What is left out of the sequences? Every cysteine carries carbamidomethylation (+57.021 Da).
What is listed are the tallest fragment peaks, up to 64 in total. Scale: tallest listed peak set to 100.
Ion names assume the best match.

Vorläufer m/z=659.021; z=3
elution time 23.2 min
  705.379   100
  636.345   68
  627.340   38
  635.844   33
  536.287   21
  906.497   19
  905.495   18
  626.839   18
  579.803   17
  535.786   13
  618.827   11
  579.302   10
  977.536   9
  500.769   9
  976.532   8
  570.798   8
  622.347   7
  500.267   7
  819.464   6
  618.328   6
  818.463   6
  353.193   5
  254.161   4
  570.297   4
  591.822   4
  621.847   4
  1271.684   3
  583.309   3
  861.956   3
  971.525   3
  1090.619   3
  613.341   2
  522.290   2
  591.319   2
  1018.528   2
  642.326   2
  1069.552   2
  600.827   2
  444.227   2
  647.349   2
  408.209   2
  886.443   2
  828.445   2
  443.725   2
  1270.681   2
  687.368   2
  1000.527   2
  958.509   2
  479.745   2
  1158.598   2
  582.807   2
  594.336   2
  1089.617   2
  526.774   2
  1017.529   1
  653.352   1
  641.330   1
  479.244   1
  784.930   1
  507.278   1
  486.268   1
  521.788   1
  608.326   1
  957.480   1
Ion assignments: 408.209 is y4; 507.278 is y5; 608.326 is y6; 705.379 is y7; 353.193 is y7^2+; 818.463 is y8; 905.495 is y9; 976.532 is y10; 1089.617 is y11; 254.161 is b2; 594.336 is b5; 886.443 is b7; 443.725 is b7^2+; 500.267 is b8^2+; 535.786 is b9^2+; 579.302 is b10^2+; 1270.681 is b11; 635.844 is b11^2+; 687.368 is y7-18; 600.827 is y12-18^2+; 570.297 is b10-18^2+; 626.839 is b11-18^2+; 653.352 is prec-17^3+; 444.227 is b7^2+ iso1; 819.464 is y8 iso1; 906.497 is y9 iso1; 977.536 is y10 iso1
Sequence: RPKPDYELASIPTVSSSK
Match probability: 99%
Other possibilities: none
Modifications: none | Chemical formula: C87H143N23O29 | Calculated monoisotopic mass: 1974.0422 Da | Matched intensity: 54% | Cleavages seen: 10 of 17 | From protein: Pyruvate carboxylase (pycA, A0A0H3JRU9) | Measured neutral mass: 1974.041 Da | Order taken from the database: R1-P2, K3-D5, Y6-E7, S15-K18

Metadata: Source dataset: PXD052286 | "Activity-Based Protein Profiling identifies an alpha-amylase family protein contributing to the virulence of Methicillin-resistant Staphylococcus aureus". Derived from Staphylococcus aureus. Protease used: trypsin. MS instrument: LTQ Orbitrap | fragmentation: CID.